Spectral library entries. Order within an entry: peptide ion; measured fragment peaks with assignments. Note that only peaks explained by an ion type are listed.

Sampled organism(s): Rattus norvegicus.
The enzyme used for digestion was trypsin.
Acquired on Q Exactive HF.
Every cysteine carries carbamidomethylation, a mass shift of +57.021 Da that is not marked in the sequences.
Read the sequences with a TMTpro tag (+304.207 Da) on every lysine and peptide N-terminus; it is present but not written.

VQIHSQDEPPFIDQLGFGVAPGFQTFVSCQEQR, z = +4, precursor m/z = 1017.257
120.081 19 F immonium
155.081 4 PG internal
175.119 3 y1
229.118 3 ID internal
244.093 5 QD internal
302.150 3 PGF internal
303.178 4 y2
305.215 4 cleaved tag
342.181 5 PPF internal
357.177 4 IDQ internal
404.283 3 b1
430.208 7 PGFQ internal
455.265 4 PPFI internal
532.341 3 b2
570.293 10 PPFID internal
645.426 6 b3
698.352 7 PPFIDQ internal
720.310 5 y5
782.485 9 b4
807.341 25 y6
869.517 4 b5
906.408 12 y7
960.994 3 b14-H2O^2
997.576 4 b6
1053.478 12 y8
1112.603 22 b7
1154.525 17 y9
1213.651 5 a8
1241.645 87 b8
1282.585 10 y10
1338.698 41 b9
1429.653 4 y11
1435.751 10 b10
1486.675 7 y12
1554.824 22 a11
1564.811 5 b11-H2O
1565.707 10 y13-H2O
1582.820 100 b11
1583.727 88 y13
1654.764 27 y14
1667.908 6 a12
1677.890 3 b12-H2O
1695.902 41 b12
1792.918 3 b13-H2O
1810.851 4 y16
1810.931 42 b13
1910.993 5 a14
1938.989 40 b14
2034.065 3 b15-H2O
2052.074 19 b15
2109.097 3 b16
2228.171 3 a17
2256.168 4 b17
2313.185 10 b18
2412.258 4 b19
P(correct): 0.99

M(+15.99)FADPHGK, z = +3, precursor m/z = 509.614
110.071 58 H immonium
120.081 6 F immonium
305.215 16 cleaved tag
371.730 18 y4^2
451.320 13 y1
452.250 9 b1
535.321 6 b2-CH4SO
599.318 7 b2
606.357 6 b3-CH4SO
645.401 83 y3
670.355 4 b3
721.385 100 b4-CH4SO
724.443 13 y4-H2O
742.454 11 y4
785.383 37 b4
818.436 2 b5-CH4SO
P(correct): 0.99

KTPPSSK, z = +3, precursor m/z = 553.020
305.214 11 cleaved tag
361.722 4 y4^2
451.320 8 y1
538.351 10 y2
607.379 2 y3-H2O
625.384 11 y3
709.522 9 a1
722.437 29 y4
737.516 26 b1
801.479 3 y5-H2O
810.570 15 a2
819.490 100 y5
838.564 35 b2
920.537 23 y6
1119.699 4 b5
1206.734 4 b6
1657.046 88 parent
P(correct): 0.99